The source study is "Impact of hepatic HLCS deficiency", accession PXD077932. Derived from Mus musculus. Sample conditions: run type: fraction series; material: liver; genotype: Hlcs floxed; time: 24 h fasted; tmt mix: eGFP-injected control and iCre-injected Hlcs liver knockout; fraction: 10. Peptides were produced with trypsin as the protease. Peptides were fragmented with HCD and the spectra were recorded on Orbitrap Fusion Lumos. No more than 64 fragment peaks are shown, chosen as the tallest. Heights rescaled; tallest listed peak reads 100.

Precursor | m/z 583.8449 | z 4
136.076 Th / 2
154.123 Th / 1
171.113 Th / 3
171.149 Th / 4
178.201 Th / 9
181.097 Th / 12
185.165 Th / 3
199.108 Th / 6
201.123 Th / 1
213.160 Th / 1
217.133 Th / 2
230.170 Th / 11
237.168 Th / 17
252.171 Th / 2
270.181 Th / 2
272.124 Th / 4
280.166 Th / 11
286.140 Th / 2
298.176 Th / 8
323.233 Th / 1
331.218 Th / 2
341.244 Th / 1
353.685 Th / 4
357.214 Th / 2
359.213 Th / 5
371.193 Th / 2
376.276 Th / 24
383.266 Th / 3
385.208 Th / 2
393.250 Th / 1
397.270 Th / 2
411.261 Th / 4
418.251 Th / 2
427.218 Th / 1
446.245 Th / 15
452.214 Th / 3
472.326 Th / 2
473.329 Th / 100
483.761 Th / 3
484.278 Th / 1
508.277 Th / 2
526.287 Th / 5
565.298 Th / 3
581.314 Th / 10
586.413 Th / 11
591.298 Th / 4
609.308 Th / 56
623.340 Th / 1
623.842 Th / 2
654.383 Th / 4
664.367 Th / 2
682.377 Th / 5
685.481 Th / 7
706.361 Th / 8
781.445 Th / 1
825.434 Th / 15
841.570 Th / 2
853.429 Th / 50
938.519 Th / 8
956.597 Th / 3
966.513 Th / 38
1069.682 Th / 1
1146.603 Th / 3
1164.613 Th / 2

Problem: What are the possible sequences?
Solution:
1) [+229.1629]-ESYPFLPTVIDGVVLPK[+229.1629], 99%

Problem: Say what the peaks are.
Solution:
136.076 → imm. Y
171.113 → int. PT-CO
181.097 → int. PT-H2O
185.165 → int. VI-CO
199.108 → int. PT
201.123 → int. TV
213.160 → int. VI
230.170 → whole tag
237.168 → y2++
272.124 → int. DGV
280.166 → int. PTV-H2O
286.140 → int. IDG
298.176 → int. PTV
331.218 → a1
359.213 → b1
371.193 → int. DGVV
376.276 → y1
385.208 → int. VIDG
411.261 → int. LPTV
418.251 → a2
446.245 → b2
473.329 → y2
526.287 → int. PTVID
581.314 → a3
586.413 → y3
591.298 → b3-H2O
609.308 → b3
685.481 → y4
706.361 → b4
825.434 → a5
841.570 → y6
853.429 → b5
938.519 → a6
956.597 → y7
966.513 → b6
1069.682 → y8
1146.603 → b8-H2O
1164.613 → b8

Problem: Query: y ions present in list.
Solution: y1, y2, y3, y4, y6, y7 and y8.

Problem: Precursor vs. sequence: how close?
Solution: The computed m/z is 583.8447; the error is therefore +0.4 ppm.

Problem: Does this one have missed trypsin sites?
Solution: None present.